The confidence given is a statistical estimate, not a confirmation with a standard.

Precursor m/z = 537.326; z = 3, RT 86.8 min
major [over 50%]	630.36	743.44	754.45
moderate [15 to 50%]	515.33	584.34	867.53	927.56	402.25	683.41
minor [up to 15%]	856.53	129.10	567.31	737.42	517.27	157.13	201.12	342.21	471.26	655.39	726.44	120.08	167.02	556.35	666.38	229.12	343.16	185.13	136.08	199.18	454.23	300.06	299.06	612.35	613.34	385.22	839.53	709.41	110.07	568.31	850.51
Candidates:
- KLDNLVAILDINRL [0.99]
Mods: none
Elemental formula: C72H128N20O21
Theoretical neutral mass: 1608.9563 Da
Bonds covered: 8 of 13
Organism: Homo sapiens
Peak identities: internal AI-28 (157.13), internal AI (185.13), internal LD-28 (201.12), internal LD (229.12), b6^2 (342.21), internal LDN (343.16), y3-17 (385.22), y3 (402.25), b4-17 (454.23), b4 (471.26), y4 (515.33), a5 (556.35), b5-17 (567.31), b5 (584.34), y5-18 (612.35), y5-17 (613.34), y5 (630.36), b6-17 (666.38), b6 (683.41), b7-17 (737.42), y6 (743.44), b7 (754.45), a8 (839.53), b8-17 (850.51), y7 (856.53), b8 (867.53), y8 (927.56)

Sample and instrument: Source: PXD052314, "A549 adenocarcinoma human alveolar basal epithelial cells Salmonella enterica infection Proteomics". Species in the dataset: Escherichia coli and Homo sapiens. Recorded for this sample: strain: A549; material: cells. No protease step here; the peptides were measured undigested. Spectra from Orbitrap Exploris 480, fragmentation method HCD.